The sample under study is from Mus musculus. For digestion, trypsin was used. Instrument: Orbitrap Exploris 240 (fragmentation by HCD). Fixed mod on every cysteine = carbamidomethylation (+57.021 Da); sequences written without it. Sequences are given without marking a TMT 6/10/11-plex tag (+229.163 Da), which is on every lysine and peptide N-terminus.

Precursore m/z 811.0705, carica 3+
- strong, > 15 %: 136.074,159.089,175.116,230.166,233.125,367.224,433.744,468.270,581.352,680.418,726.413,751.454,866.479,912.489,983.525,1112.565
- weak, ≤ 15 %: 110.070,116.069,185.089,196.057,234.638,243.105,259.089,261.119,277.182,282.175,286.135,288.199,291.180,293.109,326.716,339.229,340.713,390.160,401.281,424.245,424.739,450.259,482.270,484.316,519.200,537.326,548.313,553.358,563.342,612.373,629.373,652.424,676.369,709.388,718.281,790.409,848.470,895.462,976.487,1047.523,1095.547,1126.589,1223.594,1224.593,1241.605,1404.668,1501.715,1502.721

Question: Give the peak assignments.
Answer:
175.12 y1
288.20 y2
401.28 y3
548.31 y4
676.37 y5
790.41 y6
976.49 y7
1047.52 y8
367.22 b1
468.27 b2
234.64 b2++
581.35 b3
291.18 b3++
680.42 b4
340.71 b4++
751.45 b5
866.48 b6
433.74 b6++
482.27 b7++
1126.59 b8
484.32 y4-CH4SO
612.37 y5-CH4SO
726.41 y6-CH4SO
912.49 y7-CH4SO
983.53 y8-CH4SO
1112.57 y9-CH4SO
1241.61 y10-CH4SO
1404.67 y11-CH4SO
1501.72 y12-CH4SO
450.26 b2-H2O
563.34 b3-H2O
282.18 b3-H2O++
848.47 b6-H2O
424.74 b6-H2O++
339.23 a1
553.36 a3
652.42 a4
233.13 int PY-CO
243.11 int NQ
259.09 int EE
261.12 int PY
286.14 int VAD
293.11 int YE
390.16 int PYE
519.20 int PYEE
110.07 immonium H
136.07 immonium Y
159.09 immonium W
230.17 tag ion
1502.72 y12-CH4SO isotope

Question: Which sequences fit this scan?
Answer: HTLVADPYEEAWNQM[Oxidation]LLR (confidence 99%)